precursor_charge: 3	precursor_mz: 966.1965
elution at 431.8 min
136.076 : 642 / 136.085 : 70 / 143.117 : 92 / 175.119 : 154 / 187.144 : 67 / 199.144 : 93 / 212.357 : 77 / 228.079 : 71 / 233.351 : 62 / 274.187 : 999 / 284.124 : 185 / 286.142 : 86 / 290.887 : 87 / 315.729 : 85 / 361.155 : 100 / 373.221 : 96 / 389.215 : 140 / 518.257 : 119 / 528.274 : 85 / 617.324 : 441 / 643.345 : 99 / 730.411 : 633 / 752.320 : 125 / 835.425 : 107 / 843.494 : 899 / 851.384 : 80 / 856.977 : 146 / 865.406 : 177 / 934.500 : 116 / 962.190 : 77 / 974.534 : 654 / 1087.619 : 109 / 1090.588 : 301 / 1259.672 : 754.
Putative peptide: EVVEAVTILETPPMVVVGVVGYIETPR - good, 90%
Elemental formula: C132H218N30O40S
Theoretical neutral mass: 2895.5667 Da
Error: +0.3 ppm
Explained intensity: 21%
Protein match: 60S ribosomal protein L3 (TRIADDRAFT_63703, B3RMI6)
Residues: 77-103
Annotated peaks:
136.076 : 642 immonium Y / 136.085 : 70 unassigned / 143.117 : 92 unassigned / 175.119 : 154 y1 / 187.144 : 67 unassigned / 199.144 : 93 unassigned / 212.357 : 77 unassigned / 228.079 : 71 unassigned / 233.351 : 62 unassigned / 274.187 : 999 unassigned / 284.124 : 185 unassigned / 286.142 : 86 unassigned / 290.887 : 87 unassigned / 315.729 : 85 unassigned / 361.155 : 100 unassigned / 373.221 : 96 y3 / 389.215 : 140 unassigned / 518.257 : 119 unassigned / 528.274 : 85 b5 / 617.324 : 441 unassigned / 643.345 : 99 unassigned / 730.411 : 633 unassigned / 752.320 : 125 unassigned / 835.425 : 107 y7 / 843.494 : 899 unassigned / 851.384 : 80 unassigned / 856.977 : 146 y16++ / 865.406 : 177 unassigned / 934.500 : 116 y8 / 962.190 : 77 unassigned / 974.534 : 654 unassigned / 1087.619 : 109 unassigned / 1090.588 : 301 y10 / 1259.672 : 754 unassigned.

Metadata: The sample originates from Trichoplax sp. H2. Sample details: material: whole animals. Enzyme used for proteolysis: trypsin. Recorded with HCD fragmentation (instrument: Q Exactive).